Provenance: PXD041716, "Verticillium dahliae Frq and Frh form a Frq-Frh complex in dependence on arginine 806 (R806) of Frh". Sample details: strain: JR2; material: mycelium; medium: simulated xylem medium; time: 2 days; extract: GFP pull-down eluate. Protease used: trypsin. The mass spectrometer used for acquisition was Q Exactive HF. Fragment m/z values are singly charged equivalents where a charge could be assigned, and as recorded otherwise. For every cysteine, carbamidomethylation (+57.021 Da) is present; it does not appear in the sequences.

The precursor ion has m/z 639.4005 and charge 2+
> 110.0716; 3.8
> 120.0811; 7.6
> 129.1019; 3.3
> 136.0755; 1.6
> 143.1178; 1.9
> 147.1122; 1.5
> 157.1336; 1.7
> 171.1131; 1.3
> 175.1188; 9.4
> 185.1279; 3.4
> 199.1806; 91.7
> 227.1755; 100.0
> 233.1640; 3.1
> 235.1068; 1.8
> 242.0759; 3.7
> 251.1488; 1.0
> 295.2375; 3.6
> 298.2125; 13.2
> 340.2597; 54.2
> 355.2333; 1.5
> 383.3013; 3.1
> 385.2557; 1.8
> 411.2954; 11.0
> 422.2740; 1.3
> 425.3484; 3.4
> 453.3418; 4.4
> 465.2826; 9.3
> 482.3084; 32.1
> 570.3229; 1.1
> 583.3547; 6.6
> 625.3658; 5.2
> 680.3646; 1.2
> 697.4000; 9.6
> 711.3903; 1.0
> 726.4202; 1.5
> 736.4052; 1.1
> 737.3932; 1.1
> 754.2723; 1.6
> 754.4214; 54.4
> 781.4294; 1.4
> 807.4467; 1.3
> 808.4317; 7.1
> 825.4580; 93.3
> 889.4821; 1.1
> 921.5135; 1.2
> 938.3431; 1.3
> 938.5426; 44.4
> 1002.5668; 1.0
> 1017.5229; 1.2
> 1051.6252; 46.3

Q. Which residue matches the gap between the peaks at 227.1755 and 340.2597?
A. The two peaks differ by 113.0842; this matches leucine or isoleucine (L/I), residue mass 113.0841.

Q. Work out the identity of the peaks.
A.
175.1188: y1
385.2557: y3
482.3084: y4
583.3547: y5
697.4000: y6
754.4214: y7
825.4580: y8
938.5426: y9
1051.6252: y10
227.1755: b2
340.2597: b3
453.3418: b4
465.2826: y4-NH3
736.4052: y7-H2O
737.3932: y7-NH3
807.4467: y8-H2O
808.4317: y8-NH3
921.5135: y9-NH3
199.1806: a2
425.3484: a4
157.1336: internal IA-CO
185.1279: internal IA
298.2125: internal LIA
355.2333: internal LIAG
411.2954: internal ILIA

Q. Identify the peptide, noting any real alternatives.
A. LILIAGNTPPLR (prob. 0.99)

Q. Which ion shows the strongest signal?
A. For m/z 227.1755, the assignment is b2: the first 2 residues (LI), charge 1+.

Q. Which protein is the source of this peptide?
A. Ribosomal protein eL8/eL30/eS12/Gadd45 domain-containing protein (BJF96_g7222, A0A2J8F5I0), residues 45 to 56.

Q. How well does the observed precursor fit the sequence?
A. The theoretical value, m/z 639.4006, yields a relative error of -0.2 ppm.